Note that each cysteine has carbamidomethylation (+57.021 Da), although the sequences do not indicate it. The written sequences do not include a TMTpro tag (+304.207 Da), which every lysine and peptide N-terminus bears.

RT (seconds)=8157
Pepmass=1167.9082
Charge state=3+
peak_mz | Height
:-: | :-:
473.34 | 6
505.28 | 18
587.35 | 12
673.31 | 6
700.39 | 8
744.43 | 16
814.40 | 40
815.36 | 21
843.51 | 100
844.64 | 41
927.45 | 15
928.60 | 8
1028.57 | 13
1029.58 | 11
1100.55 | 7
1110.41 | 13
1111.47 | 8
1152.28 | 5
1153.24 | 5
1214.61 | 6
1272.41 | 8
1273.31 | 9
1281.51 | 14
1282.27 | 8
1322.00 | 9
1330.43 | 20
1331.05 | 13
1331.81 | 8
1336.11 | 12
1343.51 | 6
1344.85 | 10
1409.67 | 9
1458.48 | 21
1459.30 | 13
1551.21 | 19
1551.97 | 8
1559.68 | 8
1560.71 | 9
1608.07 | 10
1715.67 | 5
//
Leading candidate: TVPAAVPGICFLS[Phospho]GGMSEEDATLNLNAINR (prob. 70%); TVPAAVPGICFLSGGMS[Phospho]EEDATLNLNAINR (prob. 25%)
Protein match: Fructose-bisphosphate aldolase B (Aldob, Q91Y97) | Organism: Mus musculus | Neutral mass: 3500.703 Da
Peak assignments for the leading candidate: b6 843.51 | b6 isotope 844.64 | y7 814.40 | b25 2+ 1458.48 | y7 isotope 815.36 | y24 2+ or y25-H3PO4 2+ 1330.43 | b27 2+ 1551.21 | b2 505.28 | b5 744.43 | y8 927.45 | y23 2+ 1281.51 | y9 1028.57 | b23-H2O 2+ or b23-NH3 2+ 1336.11 | y5 587.35 | y9 isotope 1029.58 | b23 2+ 1344.85 | b25-H3PO4 2+ 1409.67 | y8 isotope 928.60 | y14 1559.68 | y6 700.39 | y12 1343.51 | b4 673.31 | y4 473.34 | y11 1214.61

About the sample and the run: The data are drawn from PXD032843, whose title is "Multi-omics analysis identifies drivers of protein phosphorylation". The sample material stems from Mus musculus. Proteins were proteolysed with trypsin. Fragmented using CID. Fragments were measured at unit resolution, so match them within 0.5 m/z.